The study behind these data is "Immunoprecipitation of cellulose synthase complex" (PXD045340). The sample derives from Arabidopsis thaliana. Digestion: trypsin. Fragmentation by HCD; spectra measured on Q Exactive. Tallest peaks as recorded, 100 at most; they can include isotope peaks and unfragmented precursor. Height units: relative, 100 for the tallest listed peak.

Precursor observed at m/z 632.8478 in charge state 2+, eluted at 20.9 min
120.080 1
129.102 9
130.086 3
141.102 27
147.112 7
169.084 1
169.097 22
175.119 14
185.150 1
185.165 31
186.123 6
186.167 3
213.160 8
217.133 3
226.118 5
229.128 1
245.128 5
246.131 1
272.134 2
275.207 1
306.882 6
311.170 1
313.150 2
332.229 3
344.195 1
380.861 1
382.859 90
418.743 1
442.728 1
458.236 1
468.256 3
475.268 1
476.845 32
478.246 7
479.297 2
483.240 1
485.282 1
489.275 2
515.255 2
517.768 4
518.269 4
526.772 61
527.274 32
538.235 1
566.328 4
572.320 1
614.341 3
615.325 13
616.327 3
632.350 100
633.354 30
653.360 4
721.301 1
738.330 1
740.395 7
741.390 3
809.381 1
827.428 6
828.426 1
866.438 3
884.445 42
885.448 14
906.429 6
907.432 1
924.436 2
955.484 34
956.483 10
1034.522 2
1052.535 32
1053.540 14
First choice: VIPAGSSSSFGKK (confidence 0.99)
Modified residues: none | Molecular formula: C56H93N15O18 | Explained intensity: 55% | Bond coverage: 11 of 12 | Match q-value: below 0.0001 | Source protein: Small ribosomal subunit protein uS17z (RPS11A, P16181) | Taxon: Arabidopsis thaliana | Neutral mass: 1263.681 Da | Order not shown by the fragments: V1-I2
Peaks accounted for: 147.11 = y1 +K, 275.21 = y2 +K, 332.23 = y3 +G, 479.30 = y4 +F, 566.33 = y5 +S, 653.36 = y6 +S, 740.40 = y7 +S, 827.43 = y8 +S, 884.45 = y9 +G, 442.73 = y9(2+), 955.48 = y10 +A, 478.25 = y10(2+), 1052.54 = y11 +P, 526.77 = y11(2+), 213.16 = b2 +VI, 129.10 = y1-H2O, 130.09 = y1-NH3, 866.44 = y9-H2O, 1034.52 = y11-H2O, 517.77 = y11-H2O(2+), 185.17 = a2, 141.10 = int PA-CO, 169.10 = int PA, 186.12 = int GK, 226.12 = int PAG, 313.15 = int PAGS, 120.08 = F immonium, 186.17 = a2 13C, 518.27 = y11-H2O(2+) 13C, 527.27 = y11(2+) 13C, 828.43 = y8 13C, 885.45 = y9 13C, 956.48 = y10 13C, 1053.54 = y11 13C